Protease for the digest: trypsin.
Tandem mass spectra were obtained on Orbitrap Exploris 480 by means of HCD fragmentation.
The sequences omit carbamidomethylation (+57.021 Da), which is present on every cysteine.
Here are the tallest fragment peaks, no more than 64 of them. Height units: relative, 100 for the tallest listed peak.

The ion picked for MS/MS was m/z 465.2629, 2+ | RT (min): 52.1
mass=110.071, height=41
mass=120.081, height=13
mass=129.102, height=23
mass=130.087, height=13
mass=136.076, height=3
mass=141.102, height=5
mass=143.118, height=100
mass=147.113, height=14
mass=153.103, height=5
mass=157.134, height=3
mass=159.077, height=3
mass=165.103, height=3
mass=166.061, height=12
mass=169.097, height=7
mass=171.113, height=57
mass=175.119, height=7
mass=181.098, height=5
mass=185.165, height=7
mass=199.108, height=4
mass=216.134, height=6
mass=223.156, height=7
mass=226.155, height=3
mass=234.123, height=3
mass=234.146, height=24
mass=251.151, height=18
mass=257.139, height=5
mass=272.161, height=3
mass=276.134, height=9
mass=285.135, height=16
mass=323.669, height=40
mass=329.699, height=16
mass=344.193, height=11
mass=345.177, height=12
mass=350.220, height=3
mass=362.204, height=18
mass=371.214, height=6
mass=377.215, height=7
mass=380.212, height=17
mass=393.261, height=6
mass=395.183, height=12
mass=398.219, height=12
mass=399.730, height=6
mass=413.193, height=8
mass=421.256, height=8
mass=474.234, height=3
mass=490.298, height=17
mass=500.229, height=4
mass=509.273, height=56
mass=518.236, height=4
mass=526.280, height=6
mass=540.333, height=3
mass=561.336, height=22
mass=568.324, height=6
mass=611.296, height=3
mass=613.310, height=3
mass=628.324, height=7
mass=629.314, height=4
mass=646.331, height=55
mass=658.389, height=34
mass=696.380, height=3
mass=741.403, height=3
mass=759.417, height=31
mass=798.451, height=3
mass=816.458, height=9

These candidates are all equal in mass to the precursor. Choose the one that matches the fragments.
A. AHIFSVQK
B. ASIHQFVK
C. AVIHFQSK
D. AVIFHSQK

Choice C (AVIHFQSK).

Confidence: 0.99
Ion assignments:
y1 +K 147.113
y2 +S 234.146
y3 +Q 362.204
y4 +F 509.273
y5 +H 646.331
y5²⁺ 323.669
y6 +I 759.417
y6²⁺ 380.212
b2 +AV 171.113
b4 +IH 421.256
b5 +F 568.324
b6 +Q 696.380
y1-H2O 129.102
y1-NH3 130.087
y2-H2O 216.134
y3-H2O 344.193
y3-NH3 345.177
y5-H2O 628.324
y6-H2O 741.403
b2-H2O 153.103
a2 143.118
a4 393.261
a5 540.333
internal IH-CO 223.156
internal IH 251.151
internal HF-CO 257.139
internal FQ 276.134
internal HF 285.135
internal VIH 350.220
internal IHF 398.219
internal HFQ 413.193
internal HFQS 500.229
internal IHFQ 526.280
imm. H 110.071
imm. F 120.081